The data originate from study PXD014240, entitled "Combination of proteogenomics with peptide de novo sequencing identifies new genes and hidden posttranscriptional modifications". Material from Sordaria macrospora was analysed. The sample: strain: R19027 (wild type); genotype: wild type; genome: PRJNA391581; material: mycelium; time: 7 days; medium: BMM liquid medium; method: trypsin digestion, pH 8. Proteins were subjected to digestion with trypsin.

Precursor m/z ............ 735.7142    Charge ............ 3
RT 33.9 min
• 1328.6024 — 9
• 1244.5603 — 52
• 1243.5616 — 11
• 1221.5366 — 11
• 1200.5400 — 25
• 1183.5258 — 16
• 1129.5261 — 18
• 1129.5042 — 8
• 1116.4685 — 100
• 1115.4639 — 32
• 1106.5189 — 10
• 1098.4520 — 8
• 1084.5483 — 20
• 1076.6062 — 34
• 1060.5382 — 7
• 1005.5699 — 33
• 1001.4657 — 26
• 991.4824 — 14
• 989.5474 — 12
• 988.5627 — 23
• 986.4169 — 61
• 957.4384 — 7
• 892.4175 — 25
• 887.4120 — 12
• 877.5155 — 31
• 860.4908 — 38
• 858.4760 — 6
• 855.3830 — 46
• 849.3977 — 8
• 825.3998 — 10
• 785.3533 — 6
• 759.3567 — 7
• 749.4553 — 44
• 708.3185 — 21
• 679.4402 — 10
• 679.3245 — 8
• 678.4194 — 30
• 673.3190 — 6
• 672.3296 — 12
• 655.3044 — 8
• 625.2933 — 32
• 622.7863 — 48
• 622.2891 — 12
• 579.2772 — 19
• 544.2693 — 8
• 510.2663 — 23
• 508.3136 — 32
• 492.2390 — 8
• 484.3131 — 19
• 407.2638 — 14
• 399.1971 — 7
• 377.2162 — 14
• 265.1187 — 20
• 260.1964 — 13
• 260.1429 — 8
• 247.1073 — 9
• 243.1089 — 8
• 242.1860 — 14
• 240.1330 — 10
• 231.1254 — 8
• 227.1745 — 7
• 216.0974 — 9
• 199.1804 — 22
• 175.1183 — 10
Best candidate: MKHFQSQNQAQQAGITFLK (99%)
Formula: C97H153N29O28S | Calculated monoisotopic mass: 2204.1161 Da | Precursor error: +2.1 ppm | Intensity explained: 38% | Bond coverage: 14 of 18 | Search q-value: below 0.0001 | Source protein: FAD dependent oxidoreductase domain-containing protein (SMACR_02862, A0A8S8ZS38) | Position in protein: 102-120 | Order taken from the database: M1-K2, H3-F4, G14-I15, L18-K19
Fragment annotation: y2-H2O at 242.1860; b2 at 260.1429; y2 at 260.1964; int. AQQA at 399.1971; y3 at 407.2638; b8-H2O++ at 492.2390; y4 at 508.3136; b4 at 544.2693; b5-NH3 at 655.3044; b5 at 672.3296; y6 at 678.4194; y7 at 749.4553; b6 at 759.3567; b15++ at 849.3977; y8-NH3 at 860.4908; y8 at 877.5155; b7 at 887.4120; y9-NH3 at 988.5627; b8 at 1001.4657; y9 at 1005.5699; y10 at 1076.6062; b9 at 1129.5261; b10-NH3 at 1183.5258; b10 at 1200.5400; b11 at 1328.6024